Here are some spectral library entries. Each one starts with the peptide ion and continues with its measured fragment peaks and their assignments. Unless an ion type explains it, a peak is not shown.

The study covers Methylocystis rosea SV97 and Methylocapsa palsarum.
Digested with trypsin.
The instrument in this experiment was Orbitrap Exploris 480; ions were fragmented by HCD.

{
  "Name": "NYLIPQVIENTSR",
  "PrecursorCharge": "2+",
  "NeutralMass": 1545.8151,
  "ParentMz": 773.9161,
  "data": [[226.119, 0.029, "internal-PQ"], [250.120, 0.138, "a_2"], [278.115, 0.254, "b_2"], [325.190, 0.018, "internal-PQV"], [363.205, 0.046, "y_3"], [373.188, 0.020, "b_3-H2O"], [391.200, 0.525, "b_3"], [477.245, 0.015, "y_4"], [504.286, 0.038, "b_4"], [522.281, 0.099, "y_9²⁺"], [606.287, 0.020, "y_5"], [719.372, 0.035, "y_6"], [818.444, 0.034, "y_7"], [1026.529, 0.018, "y_9-NH3"], [1043.555, 1.000, "y_9"], [1156.639, 0.088, "y_10"], [1269.731, 0.047, "y_11"]]
}
Probability: 99%

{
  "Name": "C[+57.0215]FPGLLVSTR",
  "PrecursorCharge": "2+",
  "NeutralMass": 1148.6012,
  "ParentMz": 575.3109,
  "data": [[120.081, 0.083, "F immonium"], [133.044, 0.056, "a_1"], [155.082, 0.054, "internal-PG"], [175.120, 0.033, "y_1"], [199.182, 0.120, "internal-LL-CO"], [227.176, 0.044, "internal-LL"], [268.168, 0.065, "internal-PGL"], [280.113, 0.740, "a_2"], [308.108, 0.140, "b_2"], [363.199, 0.046, "y_3"], [381.252, 0.034, "internal-PGLL"], [421.761, 0.266, "y_8²⁺"], [462.270, 0.082, "y_4"], [688.439, 0.045, "y_6"], [745.462, 0.124, "y_7"], [842.514, 1.000, "y_8"]]
}
Probability: 99%